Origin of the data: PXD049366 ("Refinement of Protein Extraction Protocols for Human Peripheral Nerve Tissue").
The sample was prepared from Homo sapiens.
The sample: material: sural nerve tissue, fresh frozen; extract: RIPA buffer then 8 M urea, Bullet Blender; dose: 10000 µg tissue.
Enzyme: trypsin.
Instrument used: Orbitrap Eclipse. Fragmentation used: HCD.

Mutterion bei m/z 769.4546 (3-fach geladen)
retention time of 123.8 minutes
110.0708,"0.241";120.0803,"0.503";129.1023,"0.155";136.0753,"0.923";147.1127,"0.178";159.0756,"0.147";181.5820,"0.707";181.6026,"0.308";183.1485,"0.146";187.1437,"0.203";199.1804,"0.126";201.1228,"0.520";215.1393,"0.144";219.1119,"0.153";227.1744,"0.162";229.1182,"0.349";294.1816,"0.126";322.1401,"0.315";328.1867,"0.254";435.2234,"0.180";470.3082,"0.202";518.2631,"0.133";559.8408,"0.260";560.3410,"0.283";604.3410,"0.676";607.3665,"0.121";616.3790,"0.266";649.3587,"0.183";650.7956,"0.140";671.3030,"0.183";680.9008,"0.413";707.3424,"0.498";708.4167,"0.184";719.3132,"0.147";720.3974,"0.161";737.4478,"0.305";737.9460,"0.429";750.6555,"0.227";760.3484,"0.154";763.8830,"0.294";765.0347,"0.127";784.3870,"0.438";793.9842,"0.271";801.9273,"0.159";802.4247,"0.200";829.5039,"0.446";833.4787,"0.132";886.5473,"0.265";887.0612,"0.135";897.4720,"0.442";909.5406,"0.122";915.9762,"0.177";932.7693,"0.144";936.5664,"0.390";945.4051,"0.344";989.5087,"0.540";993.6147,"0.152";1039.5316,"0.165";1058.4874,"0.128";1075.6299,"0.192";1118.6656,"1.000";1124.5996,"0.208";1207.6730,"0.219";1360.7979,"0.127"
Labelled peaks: 470.3082 [y4+], 607.3665 [y5+ +H], 708.4167 [y6+ +T], 1118.6656 [y10+], 559.8408 [y10++], 616.3790 [y11++ +I], 1360.7979 [y12+ +E], 680.9008 [y12++], 737.4478 [y13++ +L], 793.9842 [y14++ +L], 829.5039 [y15++ +A], 936.5664 [y17++ +TI], 159.0756 [b2+ +SA], 322.1401 [b3+ +Y], 435.2234 [b4+ +I], 649.3587 [b6+ +TI], 720.3974 [b7+ +A], 833.4787 [b8+ +L], 518.2631 [b5-H2O+], 110.0708 [imm H], 136.0753 [imm Y], 560.3410 [y10++ isotope], 737.9460 [y13++ isotope]
Candidate peptides:
* SAYITIALLEIPLTVTHPVVR | 0.99
Modified residues: none; Elemental formula: C108H180N26O29; Precursor error: +0.4 ppm; Backbone bonds with an ion: 12 of 20; From protein: Alpha-2-macroglobulin (A2M, P01023); Taxon: Homo sapiens; Order taken from the database: S1-A2, T5-I6, P12-V15, P18-R21